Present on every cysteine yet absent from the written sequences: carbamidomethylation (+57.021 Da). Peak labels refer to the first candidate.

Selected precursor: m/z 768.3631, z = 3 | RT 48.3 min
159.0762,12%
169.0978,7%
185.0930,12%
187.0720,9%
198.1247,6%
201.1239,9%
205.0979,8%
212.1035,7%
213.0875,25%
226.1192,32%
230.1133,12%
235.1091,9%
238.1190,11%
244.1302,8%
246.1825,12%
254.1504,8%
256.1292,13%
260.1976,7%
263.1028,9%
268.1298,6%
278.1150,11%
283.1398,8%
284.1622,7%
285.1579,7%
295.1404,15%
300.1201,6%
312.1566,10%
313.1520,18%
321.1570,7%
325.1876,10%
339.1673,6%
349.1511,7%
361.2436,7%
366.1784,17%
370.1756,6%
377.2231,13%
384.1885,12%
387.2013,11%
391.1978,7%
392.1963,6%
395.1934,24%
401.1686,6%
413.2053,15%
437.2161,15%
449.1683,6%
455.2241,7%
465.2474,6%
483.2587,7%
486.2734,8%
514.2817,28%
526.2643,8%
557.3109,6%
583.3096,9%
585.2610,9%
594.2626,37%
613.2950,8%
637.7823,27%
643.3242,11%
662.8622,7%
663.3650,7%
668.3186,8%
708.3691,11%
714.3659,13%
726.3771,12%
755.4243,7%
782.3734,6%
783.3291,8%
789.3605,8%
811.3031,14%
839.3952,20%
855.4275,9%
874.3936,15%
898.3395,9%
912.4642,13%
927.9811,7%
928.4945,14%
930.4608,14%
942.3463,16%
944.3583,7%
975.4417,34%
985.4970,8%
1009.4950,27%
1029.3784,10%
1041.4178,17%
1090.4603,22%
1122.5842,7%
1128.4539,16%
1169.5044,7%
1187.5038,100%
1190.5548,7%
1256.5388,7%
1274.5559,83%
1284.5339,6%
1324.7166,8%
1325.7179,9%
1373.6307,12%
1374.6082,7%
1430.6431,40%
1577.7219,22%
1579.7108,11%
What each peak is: 246.1825 -> y2, 377.2231 -> y3, 514.2817 -> y4, 643.3242 -> y5, 714.3659 -> y6, 874.3936 -> y7, 975.4417 -> y8, 1090.4603 -> y9, 594.2626 -> y10^2, 1274.5559 -> y11, 637.7823 -> y11^2, 1373.6307 -> y12, 1430.6431 -> y13, 1577.7219 -> y14, 789.3605 -> y14^2, 226.1192 -> b3, 313.1520 -> b4, 384.1885 -> b5, 455.2241 -> b6, 526.2643 -> b7, 613.2950 -> b8, 726.3771 -> b9, 930.4608 -> b11, 1169.5044 -> y10-18, 585.2610 -> y10-18^2, 1256.5388 -> y11-18, 295.1404 -> b4-18, 366.1784 -> b5-18, 437.2161 -> b6-18, 708.3691 -> b9-18, 912.4642 -> b11-18, 198.1247 -> a3, 285.1579 -> a4, 159.0762 -> int(AS), 169.0978 -> int(PA), 185.0930 -> int(SP), 201.1239 -> int(SL), 205.0979 -> int(FG), 212.1035 -> int(ASA-18), 213.0875 -> int(PD), 230.1133 -> int(ASA), 238.1190 -> int(PAS-18), 244.1302 -> int(GVS), 256.1292 -> int(PAS), 284.1622 -> int(VSP), 300.1201 -> int(SPD), 391.1978 -> int(FGVS), 401.1686 -> int(SPDT)
Peptide call: GPASAAASLFGVSPDTCAEHMVK - secure, 99%
Modifications: only the fixed ones; Formula: C98H155N27O33S2; Monoisotopic mass: 2302.0722 Da; Explained intensity: 56%; Bonds covered: 19 of 22; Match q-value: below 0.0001; Order not shown by the fragments: G1-A3, V22-K23

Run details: The origin of the sample is Fusarium graminearum. Sample conditions: extract: stress granule-enriched fraction. Protease used: trypsin. Run on Q Exactive.